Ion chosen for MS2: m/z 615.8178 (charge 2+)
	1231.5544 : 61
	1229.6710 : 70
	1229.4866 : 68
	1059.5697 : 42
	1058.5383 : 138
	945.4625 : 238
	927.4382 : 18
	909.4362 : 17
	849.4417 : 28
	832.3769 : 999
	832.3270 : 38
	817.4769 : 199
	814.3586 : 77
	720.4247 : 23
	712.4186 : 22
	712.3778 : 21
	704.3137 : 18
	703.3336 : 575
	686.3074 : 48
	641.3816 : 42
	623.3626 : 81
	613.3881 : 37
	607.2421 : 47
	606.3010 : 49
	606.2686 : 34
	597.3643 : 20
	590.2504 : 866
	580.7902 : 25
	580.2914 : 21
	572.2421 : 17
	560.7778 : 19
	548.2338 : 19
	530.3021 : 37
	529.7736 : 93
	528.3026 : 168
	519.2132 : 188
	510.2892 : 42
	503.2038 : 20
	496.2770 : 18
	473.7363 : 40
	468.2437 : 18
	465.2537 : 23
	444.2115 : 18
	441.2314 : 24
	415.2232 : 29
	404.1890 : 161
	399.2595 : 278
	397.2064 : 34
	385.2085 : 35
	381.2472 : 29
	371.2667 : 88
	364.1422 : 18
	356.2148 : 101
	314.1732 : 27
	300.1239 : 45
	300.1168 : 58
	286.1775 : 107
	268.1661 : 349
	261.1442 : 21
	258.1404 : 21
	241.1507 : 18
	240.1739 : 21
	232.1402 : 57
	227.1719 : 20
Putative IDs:
1. ATLIELADGDGR [very strong, 99%]
PTMs: none | Chemical formula: C51H87N15O20 | Monoisotopic mass: 1229.6252 Da | Precursor error: -3.4 ppm | Backbone bonds with an ion: 9 of 11 | Protein match: Replication-associated recombination protein A (Amuc_1668, B2UM42) | Species: Akkermansia muciniphila
Explained peaks:
	1231.5544 : 61 [?]
	1229.6710 : 70 [?]
	1229.4866 : 68 [?]
	1059.5697 : 42 [?]
	1058.5383 : 138 [y10]
	945.4625 : 238 [y9]
	927.4382 : 18 [y9-18]
	909.4362 : 17 [?]
	849.4417 : 28 [?]
	832.3769 : 999 [y8]
	832.3270 : 38 [?]
	817.4769 : 199 [?]
	814.3586 : 77 [y8-18]
	720.4247 : 23 [?]
	712.4186 : 22 [b7]
	712.3778 : 21 [?]
	704.3137 : 18 [?]
	703.3336 : 575 [y7]
	686.3074 : 48 [y7-17]
	641.3816 : 42 [b6]
	623.3626 : 81 [?]
	613.3881 : 37 [a6]
	607.2421 : 47 [?]
	606.3010 : 49 [?]
	606.2686 : 34 [?]
	597.3643 : 20 [?]
	590.2504 : 866 [y6]
	580.7902 : 25 [y11(2+)+i]
	580.2914 : 21 [y11(2+)]
	572.2421 : 17 [y6-18]
	560.7778 : 19 [?]
	548.2338 : 19 [?]
	530.3021 : 37 [?]
	529.7736 : 93 [y10(2+)]
	528.3026 : 168 [b5]
	519.2132 : 188 [y5]
	510.2892 : 42 [b5-18]
	503.2038 : 20 [?]
	496.2770 : 18 [?]
	473.7363 : 40 [?]
	468.2437 : 18 [?]
	465.2537 : 23 [?]
	444.2115 : 18 [?]
	441.2314 : 24 [?]
	415.2232 : 29 [?]
	404.1890 : 161 [y4]
	399.2595 : 278 [b4]
	397.2064 : 34 [?]
	385.2085 : 35 [?]
	381.2472 : 29 [b4-18]
	371.2667 : 88 [a4]
	364.1422 : 18 [?]
	356.2148 : 101 [internal LIE]
	314.1732 : 27 [?]
	300.1239 : 45 [?]
	300.1168 : 58 [?]
	286.1775 : 107 [b3]
	268.1661 : 349 [b3-18]
	261.1442 : 21 [?]
	258.1404 : 21 [?]
	241.1507 : 18 [?]
	240.1739 : 21 [?]
	232.1402 : 57 [y2]
	227.1719 : 20 [?]

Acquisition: The biological source of the sample is Akkermansia muciniphila ATCC BAA-835. Experimental condition: strain: ATCC BAA-835; treatment: monoculture; medium: BHI base medium; material: cell pellet; time: 24 h. The protein sample was treated with trypsin for digestion. Measured on timsTOF Pro.